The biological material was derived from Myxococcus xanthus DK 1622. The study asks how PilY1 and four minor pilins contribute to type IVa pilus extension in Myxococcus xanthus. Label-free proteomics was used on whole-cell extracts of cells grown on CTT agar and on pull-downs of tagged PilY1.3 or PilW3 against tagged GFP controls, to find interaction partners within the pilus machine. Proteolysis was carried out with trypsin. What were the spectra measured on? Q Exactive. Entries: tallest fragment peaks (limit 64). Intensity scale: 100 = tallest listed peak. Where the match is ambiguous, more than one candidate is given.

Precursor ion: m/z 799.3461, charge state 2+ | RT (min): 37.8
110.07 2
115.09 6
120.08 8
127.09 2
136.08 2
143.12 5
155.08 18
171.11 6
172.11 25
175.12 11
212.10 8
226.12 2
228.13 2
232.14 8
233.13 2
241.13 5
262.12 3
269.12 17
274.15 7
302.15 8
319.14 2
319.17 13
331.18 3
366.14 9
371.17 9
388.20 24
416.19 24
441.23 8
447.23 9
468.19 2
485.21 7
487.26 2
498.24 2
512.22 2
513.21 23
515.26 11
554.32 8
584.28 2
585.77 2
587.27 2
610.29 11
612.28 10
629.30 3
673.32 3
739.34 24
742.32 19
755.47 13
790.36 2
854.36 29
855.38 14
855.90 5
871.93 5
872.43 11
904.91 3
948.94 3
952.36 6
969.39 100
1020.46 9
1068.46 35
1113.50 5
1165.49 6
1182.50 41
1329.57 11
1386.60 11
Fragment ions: 175.12 = y1; 232.14 = y2; 319.17 = y3; 447.23 = y4; 610.29 = y5; 739.34 = y6; 854.36 = y7; 969.39 = y8; 1068.46 = y9; 1182.50 = y10; 1329.57 = y11; 1386.60 = y12; 742.32 = y13²⁺; 212.10 = b3; 269.12 = b4; 416.19 = b5; 629.30 = b7; 302.15 = y3-NH3; 952.36 = y8-NH3; 512.22 = b6-H2O; 513.21 = b6-NH3; 612.28 = b7-NH3; 241.13 = a4; 388.20 = a5; 127.09 = internal GP-CO; 155.08 = internal GP; 262.12 = internal FN; 319.14 = internal GFN; 515.26 = internal PGFNV; 120.08 = imm F; 136.08 = imm Y
Sequence: GGPGFNVDDEYQSGR (prob. 0.99)
Mods: none
Calculated monoisotopic mass: 1596.6805 Da
Precursor error: -1.8 ppm
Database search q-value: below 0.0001
Organism: Myxococcus xanthus
Precursor neutral mass: 1596.678 Da
Stretches of unproven order: none